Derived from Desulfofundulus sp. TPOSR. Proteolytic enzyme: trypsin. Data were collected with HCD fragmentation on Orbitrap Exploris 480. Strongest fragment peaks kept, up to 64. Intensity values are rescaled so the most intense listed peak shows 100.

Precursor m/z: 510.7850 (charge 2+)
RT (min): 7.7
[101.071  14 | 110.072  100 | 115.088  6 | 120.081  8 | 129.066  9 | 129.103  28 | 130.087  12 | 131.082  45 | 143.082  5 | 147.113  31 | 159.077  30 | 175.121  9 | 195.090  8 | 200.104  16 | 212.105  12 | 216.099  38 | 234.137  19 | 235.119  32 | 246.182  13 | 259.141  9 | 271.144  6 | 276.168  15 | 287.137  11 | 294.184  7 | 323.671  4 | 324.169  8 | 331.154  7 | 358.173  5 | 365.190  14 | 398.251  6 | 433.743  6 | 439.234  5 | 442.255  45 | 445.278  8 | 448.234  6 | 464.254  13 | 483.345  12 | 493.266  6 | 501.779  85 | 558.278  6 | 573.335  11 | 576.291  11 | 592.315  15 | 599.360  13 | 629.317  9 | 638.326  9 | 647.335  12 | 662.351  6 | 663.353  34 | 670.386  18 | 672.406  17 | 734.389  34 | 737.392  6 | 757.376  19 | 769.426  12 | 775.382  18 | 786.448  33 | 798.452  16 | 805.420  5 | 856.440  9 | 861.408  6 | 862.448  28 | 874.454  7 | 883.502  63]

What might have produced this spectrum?
HPNVQAQVK - secure

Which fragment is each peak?
101.07 is imm Q, 110.07 is imm H, 129.10 is y1-H2O, 130.09 is y1-NH3, 147.11 is y1, 200.10 is int QA, 212.11 is int PN, 235.12 is b2, 246.18 is y2, 324.17 is b6 2+, 331.15 is b3-H2O, 433.74 is y8-NH3 2+, 439.23 is int PNVQ, 442.26 is y8 2+, 445.28 is y4, 448.23 is b4, 501.78 is p-H2O 2+, 558.28 is b5-H2O, 573.34 is y5, 576.29 is b5, 629.32 is b6-H2O, 638.33 is int PNVQAQ, 647.34 is b6, 672.41 is y6, 757.38 is b7-H2O, 769.43 is y7-NH3, 775.38 is b7, 786.45 is y7, 856.44 is b8-H2O, 874.45 is b8, 883.50 is y8

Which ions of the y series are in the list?
y1, y2, y4, y5, y6, y7 and y8.

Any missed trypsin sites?
No, none.